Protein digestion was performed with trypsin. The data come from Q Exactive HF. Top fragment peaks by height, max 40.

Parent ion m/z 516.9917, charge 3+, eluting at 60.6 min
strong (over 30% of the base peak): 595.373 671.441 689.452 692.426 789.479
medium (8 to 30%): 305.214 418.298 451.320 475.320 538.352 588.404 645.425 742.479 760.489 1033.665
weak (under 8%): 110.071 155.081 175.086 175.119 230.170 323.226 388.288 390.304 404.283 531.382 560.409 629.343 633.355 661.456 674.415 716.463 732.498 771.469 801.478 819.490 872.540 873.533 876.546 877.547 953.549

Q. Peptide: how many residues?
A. Length: 10 residues.

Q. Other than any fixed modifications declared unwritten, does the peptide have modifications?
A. Yes. Reportable: a TMTpro tag on the N-terminus and a TMTpro tag on K10.

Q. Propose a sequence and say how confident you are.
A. {"[+304.2071]-LGLTAPPGSK[+304.2071]": "99%"}

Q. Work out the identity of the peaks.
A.
ion	m/z
y4	692.426
y5	789.479
b4	689.452
b4-18	671.441
y3	595.373
b5	760.489
b1	418.298
b2	475.320
b3	588.404
b5-18	742.479
y2	538.352
y1	451.320
cleaved tag	305.214
y4-18	674.415
a3	560.409
a5	732.498
a1	390.304
int. PG	155.081
a4	661.456
y5-18	771.469

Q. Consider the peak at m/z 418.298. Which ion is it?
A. Assignment for m/z 418.298: b1, i.e. the first residue (L), charge 1+.